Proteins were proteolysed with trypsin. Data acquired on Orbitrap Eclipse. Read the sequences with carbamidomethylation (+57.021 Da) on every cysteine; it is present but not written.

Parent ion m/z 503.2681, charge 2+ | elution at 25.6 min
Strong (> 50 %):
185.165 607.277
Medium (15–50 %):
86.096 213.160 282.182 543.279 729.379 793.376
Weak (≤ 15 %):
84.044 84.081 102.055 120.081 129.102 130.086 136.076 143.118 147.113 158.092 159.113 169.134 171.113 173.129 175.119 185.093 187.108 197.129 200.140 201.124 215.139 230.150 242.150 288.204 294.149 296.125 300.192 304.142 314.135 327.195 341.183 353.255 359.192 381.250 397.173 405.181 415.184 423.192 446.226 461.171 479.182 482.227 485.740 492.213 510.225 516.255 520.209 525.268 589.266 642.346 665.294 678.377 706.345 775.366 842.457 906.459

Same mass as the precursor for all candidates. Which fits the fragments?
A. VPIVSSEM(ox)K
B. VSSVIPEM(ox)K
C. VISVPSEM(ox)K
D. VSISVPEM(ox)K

Best fit: C

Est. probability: 99%
Fragment matches: imm. E-H2O 84.044 | imm. K-NH3 84.081 | imm. L/I 86.096 | imm. E 102.055 | y1-H2O+ 129.102 | y1-NH3+ 130.086 | y1+ 147.113 | int. SV-CO 159.113 | int. VP-CO 169.134 | int. IS-CO 173.129 | int. PS 185.093 | a2+ 185.165 | int. SV 187.108 | int. VP 197.129 | int. IS 201.124 | b2+ 213.160 | y2-CH4SO+ 230.150 | b3-H2O+ 282.182 | y2+ 294.149 | int. PSE-H2O 296.125 | b3+ 300.192 | y5++ 304.142 | int. PSE 314.135 | y3-CH4SO+ 359.192 | b4-H2O+ 381.250 | y3-H2O+ 405.181 | y3+ 423.192 | y4-CH4SO+ 446.226 | int. PSEM(ox) 461.171 | y4-H2O+ 492.213 | y4+ 510.225 | y5-CH4SO+ 543.279 | y5-H2O+ 589.266 | y5+ 607.277 | y6-CH4SO+ 642.346 | y6+ 706.345 | y7-CH4SO+ 729.379 | y7-H2O+ 775.366 | y7+ 793.376 | y8+ 906.459